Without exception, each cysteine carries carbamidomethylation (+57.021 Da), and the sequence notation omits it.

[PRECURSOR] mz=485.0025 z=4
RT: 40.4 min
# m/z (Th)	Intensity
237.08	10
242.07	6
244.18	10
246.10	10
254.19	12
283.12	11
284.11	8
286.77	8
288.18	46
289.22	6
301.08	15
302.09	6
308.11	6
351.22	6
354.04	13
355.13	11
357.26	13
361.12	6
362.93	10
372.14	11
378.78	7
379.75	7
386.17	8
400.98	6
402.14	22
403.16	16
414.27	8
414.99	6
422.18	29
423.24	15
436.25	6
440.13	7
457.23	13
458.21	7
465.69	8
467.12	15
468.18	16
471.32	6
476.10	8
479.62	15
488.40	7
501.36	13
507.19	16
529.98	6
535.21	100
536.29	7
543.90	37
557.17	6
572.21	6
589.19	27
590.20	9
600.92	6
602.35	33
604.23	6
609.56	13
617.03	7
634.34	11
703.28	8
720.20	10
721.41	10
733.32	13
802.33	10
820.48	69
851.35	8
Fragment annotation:
b2	242.07
y2	288.18
y3-NH3	386.17
b8^2	479.62
b9-H2O^2 or b9-NH3^2	535.21
b9^2	543.90
y4-NH3	572.21
y4	589.19
y4+i	590.20
b10^2	609.56
y5-NH3	703.28
y5	720.20
y6	851.35
Likeliest peptide: KLLHTDHIQMMWDLR (very strong)
Modified residues: none
Order not fixed by the main ion series: K1-L2, L3-I8, W12-D13, L14-R15

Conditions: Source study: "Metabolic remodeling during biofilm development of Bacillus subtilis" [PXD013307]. Organism(s): Bacillus subtilis subsp. subtilis NCIB 3610 = ATCC 6051 = DSM 10. Conditions of this sample: strain: NCIB 3610; material: pellicle biofilm cells; time: 28 h. Cleaved with trypsin. Fragmentation mode: HCD. Fragments were measured at unit resolution, so match them within 0.5 m/z.